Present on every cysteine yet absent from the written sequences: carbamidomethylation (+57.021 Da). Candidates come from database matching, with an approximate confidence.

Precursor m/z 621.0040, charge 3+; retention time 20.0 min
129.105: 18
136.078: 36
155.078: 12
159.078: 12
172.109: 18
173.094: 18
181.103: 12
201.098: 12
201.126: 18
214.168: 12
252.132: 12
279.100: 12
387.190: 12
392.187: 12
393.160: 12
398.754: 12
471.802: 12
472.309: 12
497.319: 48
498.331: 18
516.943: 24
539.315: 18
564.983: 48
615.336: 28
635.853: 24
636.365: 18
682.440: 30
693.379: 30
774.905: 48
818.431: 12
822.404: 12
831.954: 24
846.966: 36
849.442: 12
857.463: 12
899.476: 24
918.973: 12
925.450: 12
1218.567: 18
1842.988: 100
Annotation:
y4	497.32
y6	682.44
y8^2	471.80
y12^2	693.38
y13^2	774.91
y13^3	516.94
b11-H2O	1218.57
a2	172.11
precursor-NH3^3	615.34
imm. Y	136.08
Putative peptide: QALYDNVDFLGKPPKR
Conf.: 90%
Chemical formula: C85H133N23O24
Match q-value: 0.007

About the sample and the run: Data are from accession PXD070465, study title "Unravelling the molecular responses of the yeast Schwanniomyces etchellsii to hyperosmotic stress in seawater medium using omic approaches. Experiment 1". Sample details: organism: Schwanniomyces etchellsii; strain: CECT 11406; material: yeast cells. Proteins were subjected to digestion with trypsin. Recorded on TripleTOF 6600+.